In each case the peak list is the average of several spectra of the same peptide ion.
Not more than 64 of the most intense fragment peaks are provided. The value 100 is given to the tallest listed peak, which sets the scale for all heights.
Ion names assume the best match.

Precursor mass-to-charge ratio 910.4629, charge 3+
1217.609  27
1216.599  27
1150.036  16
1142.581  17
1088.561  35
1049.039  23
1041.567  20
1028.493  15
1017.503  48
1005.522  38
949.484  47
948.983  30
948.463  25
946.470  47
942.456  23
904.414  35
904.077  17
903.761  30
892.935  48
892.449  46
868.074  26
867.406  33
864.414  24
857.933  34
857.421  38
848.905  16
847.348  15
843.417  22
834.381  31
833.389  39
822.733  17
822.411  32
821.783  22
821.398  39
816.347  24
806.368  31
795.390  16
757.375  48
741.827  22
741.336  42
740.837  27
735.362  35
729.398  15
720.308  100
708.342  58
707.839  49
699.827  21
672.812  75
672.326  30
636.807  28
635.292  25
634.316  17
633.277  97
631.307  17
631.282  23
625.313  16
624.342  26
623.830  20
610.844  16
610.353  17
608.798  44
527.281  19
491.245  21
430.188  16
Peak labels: 720.308 [y7], 633.277 [y6], 708.342 [b14^2 iso1], 707.839 [b14^2], 1017.503 [y10], 757.375 [b15^2], 949.484 [b19^2 iso1], 946.470 [y9], 892.449 [b18^2], 608.798 [y12^2], 821.398 [b16^2], 833.389 [y8], 1005.522 [b20^2], 1088.561 [y11], 834.381 [y8 iso1], 948.983 [b19^2], 672.326 [b13^2], 636.807 [b12^2], 1217.609 [y12 iso1], 1216.599 [y12], 864.414 [b8-H2O], 1049.039 [b21^2], 491.245 [b9^2], 430.188 [y4-NH3]
ID: KNINPDEAVAYGAAVQAAILSGEGNEK [90%]
Modified residues: none
Molecular formula: C117H189N33O42
Cleavages seen: 11 of 26
Residues the ladder does not order: K1-V9, A10-G12, G22-K27

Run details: The origin of the sample is Zea mays. The spectra were recorded with CID fragmentation.